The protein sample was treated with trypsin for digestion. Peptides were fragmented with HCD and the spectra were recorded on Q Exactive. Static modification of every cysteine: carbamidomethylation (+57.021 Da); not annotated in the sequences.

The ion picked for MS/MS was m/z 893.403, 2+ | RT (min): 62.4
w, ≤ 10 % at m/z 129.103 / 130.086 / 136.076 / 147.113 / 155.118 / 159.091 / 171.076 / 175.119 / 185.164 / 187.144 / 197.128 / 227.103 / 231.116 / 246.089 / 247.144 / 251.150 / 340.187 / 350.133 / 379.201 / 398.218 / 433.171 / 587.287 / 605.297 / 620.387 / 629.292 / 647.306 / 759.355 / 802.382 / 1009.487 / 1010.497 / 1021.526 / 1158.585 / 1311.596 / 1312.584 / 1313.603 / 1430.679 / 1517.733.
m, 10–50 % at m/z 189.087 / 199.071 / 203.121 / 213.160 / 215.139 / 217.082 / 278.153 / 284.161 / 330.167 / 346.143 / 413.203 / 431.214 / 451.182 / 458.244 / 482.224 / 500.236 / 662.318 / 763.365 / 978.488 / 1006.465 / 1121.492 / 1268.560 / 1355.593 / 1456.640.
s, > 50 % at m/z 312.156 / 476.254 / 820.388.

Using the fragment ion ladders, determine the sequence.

Precursor at m/z 893.403 and 2+, hence neutral mass 1784.791 Da.

y ladder, read from the C-terminal end, beginning with water plus a proton (19.018):
y1 147.113: +128.095 = K
y2 278.153: +131.040 = M
y3 379.201: +101.048 = T
y4 476.254: +97.053 = P
y5 605.297: +129.043 = E
y6 662.318: +57.021 = G
y7 763.365: +101.047 = T
y8 820.388: +57.023 = G
y9 1006.465: +186.077 = W
y10 1121.492: +115.027 = D
y11 1268.560: +147.068 = F
y12 1355.593: +87.033 = S
y13 1456.640: +101.047 = T
Gap between the last y ion and the whole peptide (MH+): 329.16 = an open gap

b series, read from the N-terminus, beginning at a proton (1.007):
b2 217.082: +216.075 = a gap that could be D + T, or E + S
b3 330.167: +113.085 = L/I
b4 431.214: +101.047 = T

These steps get as far as <216.075>LTSFDWGTGEPTMK, leaving the gaps open. I and L are not distinguished.

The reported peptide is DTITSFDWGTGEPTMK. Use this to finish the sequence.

DT weighs 216.075, for the gap of 216.075.
Its calculated mass is 1784.793 Da, and the precursor gives 1784.791.

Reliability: 99%
Marked peaks: 476.254: y4; 820.388: y8; 312.156: b3-H2O; 1006.465: y9; 1121.492: y10; 1355.593: y12; 1456.640: y13; 217.082: b2; 1268.560: y11; 431.214: b4; 662.318: y6; 330.167: b3; 763.365: y7; 215.139: internal TI; 189.087: a2; 413.203: b4-H2O; 500.236: b5-H2O; 451.182: internal TSFD; 199.071: b2-H2O; 458.244: y4-H2O; 278.153: y2; 147.113: y1; 129.103: y1-H2O; 187.144: internal TI-CO; 647.306: b6-H2O; 605.297: y5; 227.103: internal EP; 159.091: W immonium; 197.128: internal TI-H2O; 802.382: y8-H2O; 130.086: y1-NH3; 379.201: y3; 587.287: y5-H2O; 350.133: internal SFD